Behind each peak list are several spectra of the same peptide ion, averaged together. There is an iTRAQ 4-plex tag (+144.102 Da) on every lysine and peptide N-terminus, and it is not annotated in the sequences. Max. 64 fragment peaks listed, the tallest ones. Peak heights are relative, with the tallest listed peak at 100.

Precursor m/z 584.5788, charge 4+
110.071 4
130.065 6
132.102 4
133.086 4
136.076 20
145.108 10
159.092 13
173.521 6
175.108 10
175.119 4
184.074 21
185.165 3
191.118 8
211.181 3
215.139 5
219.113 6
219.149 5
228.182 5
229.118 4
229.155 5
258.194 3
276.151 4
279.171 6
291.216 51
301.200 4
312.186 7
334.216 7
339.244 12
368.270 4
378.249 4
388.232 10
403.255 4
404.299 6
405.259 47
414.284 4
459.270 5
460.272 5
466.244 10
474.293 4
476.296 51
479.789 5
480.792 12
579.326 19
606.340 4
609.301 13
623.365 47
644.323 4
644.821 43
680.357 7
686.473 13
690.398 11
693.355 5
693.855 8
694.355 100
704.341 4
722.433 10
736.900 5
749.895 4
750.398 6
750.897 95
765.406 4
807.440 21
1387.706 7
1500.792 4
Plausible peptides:
  MLAEDELRDAVLLVFANK (high)
Mods: only the fixed ones; Share of listed intensity explained: 65%; Bond coverage: 12 of 17; Order not shown by the fragments: L2-A3, E4-D5, E6-D9
Ion assignments: 694.355 = b11^2 | 750.897 = b12^2 | 291.216 = y1 | 476.296 = y3 | 623.365 = y4 | 405.259 = y2 | 644.821 = b10^2 | 807.440 = b13^2 | 609.301 = b9^2 | 145.108 = whole tag | 722.433 = y5 | 388.232 = y2-17 | 191.118 = internal-FA-28 | 1387.706 = b11 | 312.186 = y4^2 | 219.113 = internal-FA | 460.272 = b3 | 459.270 = y3-17 | 276.151 = b1 | 606.340 = y4-17 | 704.341 = b5 | 1500.792 = b12

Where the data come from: Organism(s): Plasmodium falciparum. Fragmentation technique: HCD.